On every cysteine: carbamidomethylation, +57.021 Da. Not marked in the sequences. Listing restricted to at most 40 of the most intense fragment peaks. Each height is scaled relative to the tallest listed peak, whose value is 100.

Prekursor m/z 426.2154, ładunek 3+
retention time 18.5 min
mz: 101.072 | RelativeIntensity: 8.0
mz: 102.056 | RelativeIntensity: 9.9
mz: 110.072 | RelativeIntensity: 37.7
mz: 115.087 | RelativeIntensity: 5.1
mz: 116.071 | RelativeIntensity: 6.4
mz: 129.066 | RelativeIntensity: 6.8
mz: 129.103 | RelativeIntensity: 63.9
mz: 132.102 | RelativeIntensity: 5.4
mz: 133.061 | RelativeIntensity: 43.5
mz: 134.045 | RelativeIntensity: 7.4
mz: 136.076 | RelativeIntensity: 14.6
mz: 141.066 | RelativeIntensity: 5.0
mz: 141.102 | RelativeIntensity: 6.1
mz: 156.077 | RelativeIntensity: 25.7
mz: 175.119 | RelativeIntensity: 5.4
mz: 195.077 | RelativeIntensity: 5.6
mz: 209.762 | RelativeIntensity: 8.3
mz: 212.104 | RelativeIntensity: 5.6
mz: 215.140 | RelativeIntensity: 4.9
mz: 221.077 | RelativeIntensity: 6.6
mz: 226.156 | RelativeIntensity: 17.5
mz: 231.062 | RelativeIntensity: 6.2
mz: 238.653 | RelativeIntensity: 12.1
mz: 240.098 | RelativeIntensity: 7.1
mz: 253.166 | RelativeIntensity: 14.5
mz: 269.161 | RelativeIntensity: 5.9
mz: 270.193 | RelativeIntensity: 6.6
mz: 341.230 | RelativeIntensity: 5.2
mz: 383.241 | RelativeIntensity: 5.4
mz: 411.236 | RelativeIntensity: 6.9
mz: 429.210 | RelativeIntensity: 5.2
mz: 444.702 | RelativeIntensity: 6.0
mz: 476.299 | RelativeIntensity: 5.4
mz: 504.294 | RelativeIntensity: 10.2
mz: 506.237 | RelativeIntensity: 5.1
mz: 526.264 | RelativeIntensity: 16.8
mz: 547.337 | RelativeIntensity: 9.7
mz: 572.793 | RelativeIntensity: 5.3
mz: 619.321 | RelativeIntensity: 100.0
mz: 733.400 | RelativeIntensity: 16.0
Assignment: IRAYDPKGGADN, 0.90
Mods: none | Matched intensity: 44% | Bond coverage: 5 of 11 | Neutral mass: 1275.624 Da
Marked peaks:
mz,ion
133.061,y1
136.076,imm. Y
231.062,y2-NH3
253.166,b2-NH3
270.193,b2
341.230,b3
411.236,internal PKGGA
476.299,a4
504.294,b4
506.237,internal RAYD
526.264,internal PKGGAD
572.793,b11++
619.321,b5

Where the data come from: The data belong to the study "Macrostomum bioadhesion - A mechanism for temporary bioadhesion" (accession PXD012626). Species of origin: Macrostomum lignano. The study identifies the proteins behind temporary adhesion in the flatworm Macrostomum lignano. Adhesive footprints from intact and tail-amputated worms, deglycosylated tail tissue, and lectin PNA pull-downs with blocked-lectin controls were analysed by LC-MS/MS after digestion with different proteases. Sample details: strain: DV1; material: tail tissue; extract: deglycosylated. The digesting enzyme was Lys-N. Tandem mass spectra were obtained on Q Exactive by means of HCD fragmentation.